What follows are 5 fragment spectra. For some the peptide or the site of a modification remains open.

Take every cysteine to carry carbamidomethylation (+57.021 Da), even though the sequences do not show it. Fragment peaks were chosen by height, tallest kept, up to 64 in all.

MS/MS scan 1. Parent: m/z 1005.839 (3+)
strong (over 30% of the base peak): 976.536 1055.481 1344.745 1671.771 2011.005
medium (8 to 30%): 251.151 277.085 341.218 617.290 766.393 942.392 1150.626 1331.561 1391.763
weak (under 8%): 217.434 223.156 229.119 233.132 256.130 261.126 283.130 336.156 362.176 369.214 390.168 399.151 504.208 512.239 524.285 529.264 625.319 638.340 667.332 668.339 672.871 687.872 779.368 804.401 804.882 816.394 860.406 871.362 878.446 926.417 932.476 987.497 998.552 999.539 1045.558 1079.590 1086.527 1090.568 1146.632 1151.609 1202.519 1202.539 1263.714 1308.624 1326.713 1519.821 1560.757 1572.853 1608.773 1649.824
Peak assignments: [(223.156, "a2"), (229.119, "internal LD"), (233.132, "internal IM[+15.9949]-CO"), (251.151, "b2"), (256.130, "internal PTG"), (261.126, "internal IM[+15.9949]"), (277.085, "internal M[+15.9949]E"), (341.218, "internal LNL"), (369.214, "internal LPTG"), (390.168, "internal IM[+15.9949]E"), (667.332, "y5"), (672.871, "y12++"), (766.393, "y6"), (871.362, "b8"), (942.392, "b9"), (976.536, "y8"), (1055.481, "b10"), (1146.632, "y10"), (1202.519, "b11"), (1331.561, "b12"), (1344.745, "y12"), (1671.771, "b15")]
Proposed peptide: HLESMSDAAIM[+15.9949]ELNLPTGIPIVYELDK
Est. probability: 90%
Backbone bonds with an ion: 11 of 26
Source protein: Phosphoglycerate mutase (pgam2, Q7T3G4)
Precursor neutral mass: 3014.495 Da

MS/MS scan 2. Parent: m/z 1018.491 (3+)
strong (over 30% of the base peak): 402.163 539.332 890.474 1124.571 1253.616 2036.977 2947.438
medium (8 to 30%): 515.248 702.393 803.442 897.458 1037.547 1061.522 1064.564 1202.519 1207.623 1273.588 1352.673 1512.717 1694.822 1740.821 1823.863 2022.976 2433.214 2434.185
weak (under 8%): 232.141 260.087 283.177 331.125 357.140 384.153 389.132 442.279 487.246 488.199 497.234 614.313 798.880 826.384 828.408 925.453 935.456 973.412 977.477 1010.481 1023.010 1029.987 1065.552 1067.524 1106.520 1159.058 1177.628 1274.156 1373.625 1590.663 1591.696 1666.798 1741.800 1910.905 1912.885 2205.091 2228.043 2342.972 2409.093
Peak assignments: [(232.141, "y2"), (260.087, "b3"), (331.125, "b4"), (384.153, "b5-H2O"), (402.163, "b5"), (442.279, "y4"), (497.234, "b6-H2O"), (515.248, "b6"), (539.332, "y5"), (614.313, "b7"), (702.393, "y6")]
Proposed peptide: SGDAAIVEM[+15.9949]IPGKPMCVESFSEYPPLGR
Est. probability: 60%
Other possibilities: SGDAAIVEMIPGKPM[+15.9949]CVESFSEYPPLGR 30%
The doubt is over which residue is modified.
Source protein: Elongation factor 1-alpha (eef1a1a, Q6P969)
Precursor neutral mass: 3052.451 Da

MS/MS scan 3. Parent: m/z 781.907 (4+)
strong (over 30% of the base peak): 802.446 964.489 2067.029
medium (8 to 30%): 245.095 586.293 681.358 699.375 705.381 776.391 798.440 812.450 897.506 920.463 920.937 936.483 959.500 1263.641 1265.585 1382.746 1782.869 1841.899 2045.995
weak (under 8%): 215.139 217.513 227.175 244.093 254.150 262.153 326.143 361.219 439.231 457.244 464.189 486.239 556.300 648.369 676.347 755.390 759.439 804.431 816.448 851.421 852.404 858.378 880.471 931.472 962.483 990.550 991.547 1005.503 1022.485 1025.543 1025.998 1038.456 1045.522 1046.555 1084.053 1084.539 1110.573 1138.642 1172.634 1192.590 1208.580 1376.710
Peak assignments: [(244.093, "internal NE"), (254.150, "b3-H2O"), (262.153, "y2"), (361.219, "y3"), (439.231, "b6-H2O"), (457.244, "b6"), (648.369, "y6"), (681.358, "b8-H2O"), (699.375, "b8"), (705.381, "y7"), (802.446, "y8"), (812.450, "b9"), (920.463, "y18++"), (931.472, "y9"), (1005.503, "y20++"), (1045.522, "y10"), (1172.634, "b13"), (1192.590, "y11"), (1263.641, "y12"), (1376.710, "y13"), (1782.869, "y17"), (2067.029, "y21")]
Proposed peptide: ISAAGGIELFVGGIGPDGHIAFNEPGSSLVSR
Est. probability: 99%
Backbone bonds with an ion: 18 of 31
Source protein: Glucosamine-6-phosphate isomerase (gnpda2, E7F0E2)
Precursor neutral mass: 3123.599 Da

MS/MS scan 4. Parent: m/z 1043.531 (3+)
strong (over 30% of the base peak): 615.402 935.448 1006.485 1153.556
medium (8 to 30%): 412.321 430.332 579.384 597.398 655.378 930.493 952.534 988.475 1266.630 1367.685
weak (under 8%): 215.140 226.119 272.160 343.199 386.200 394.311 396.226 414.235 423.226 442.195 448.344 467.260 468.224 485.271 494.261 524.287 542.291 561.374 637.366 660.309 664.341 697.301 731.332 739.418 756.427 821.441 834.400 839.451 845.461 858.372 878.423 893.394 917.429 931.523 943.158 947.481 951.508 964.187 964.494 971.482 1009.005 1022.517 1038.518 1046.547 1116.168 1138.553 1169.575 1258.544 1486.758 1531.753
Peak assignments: [(215.140, "internal LT"), (272.160, "b3"), (343.199, "b4"), (396.226, "b5-H2O"), (414.235, "b5"), (423.226, "y3"), (442.195, "internal PTNE"), (467.260, "b6-H2O"), (468.224, "y8++"), (485.271, "b6"), (494.261, "y4"), (524.287, "b7-H2O"), (542.291, "b7"), (637.366, "b8-H2O"), (655.378, "b8"), (756.427, "b9"), (917.429, "y8-H2O"), (935.448, "y8"), (988.475, "y9-H2O"), (1006.485, "y9"), (1153.556, "y10"), (1266.630, "y11"), (1367.685, "y12")]
Proposed peptide: TAVAAAGLTTLLENQGSYTIFAPTNEAFEK
Est. probability: 90%
Backbone bonds with an ion: 14 of 29
Source protein: Transforming growth factor-beta-induced protein ig-h3 (tgfbi, Q7T1R2)
Precursor neutral mass: 3127.571 Da

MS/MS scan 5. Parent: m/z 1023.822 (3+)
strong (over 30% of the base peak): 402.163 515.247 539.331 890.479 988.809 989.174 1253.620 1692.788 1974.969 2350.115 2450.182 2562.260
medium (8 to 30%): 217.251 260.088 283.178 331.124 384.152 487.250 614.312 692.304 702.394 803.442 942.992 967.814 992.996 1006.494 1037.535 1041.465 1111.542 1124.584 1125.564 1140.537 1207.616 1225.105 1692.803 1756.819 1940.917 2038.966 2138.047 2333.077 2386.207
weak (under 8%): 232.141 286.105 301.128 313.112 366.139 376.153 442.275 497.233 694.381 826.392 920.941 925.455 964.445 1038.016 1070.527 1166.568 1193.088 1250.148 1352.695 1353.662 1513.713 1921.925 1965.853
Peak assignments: [(232.141, "y2"), (260.088, "b3"), (283.178, "internal PGK"), (313.112, "b4-H2O"), (331.124, "b4"), (376.153, "internal VEM[+15.9949]"), (384.152, "b5-H2O"), (402.163, "b5"), (442.275, "y4"), (487.250, "a6"), (497.233, "b6-H2O"), (515.247, "b6"), (539.331, "y5"), (614.312, "b7"), (702.394, "y6"), (826.392, "b9-CH4SO"), (1940.917, "b19-CH4SO")]
Proposed peptide: SGDAAIVEM[+15.9949]IPGKPM[+15.9949]CVESFSEYPPLGR
Est. probability: 85%
Backbone bonds with an ion: 9 of 27
Source protein: Elongation factor 1-alpha (eef1a1a, Q6P969)
Precursor neutral mass: 3068.444 Da

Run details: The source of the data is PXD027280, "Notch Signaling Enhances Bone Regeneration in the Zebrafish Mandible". The sample was sourced from Danio rerio. Peptides were produced with trypsin as the protease. MS instrument: Q Exactive HF. Where isotope peaks gave a fragment's charge, it was converted to its singly charged m/z.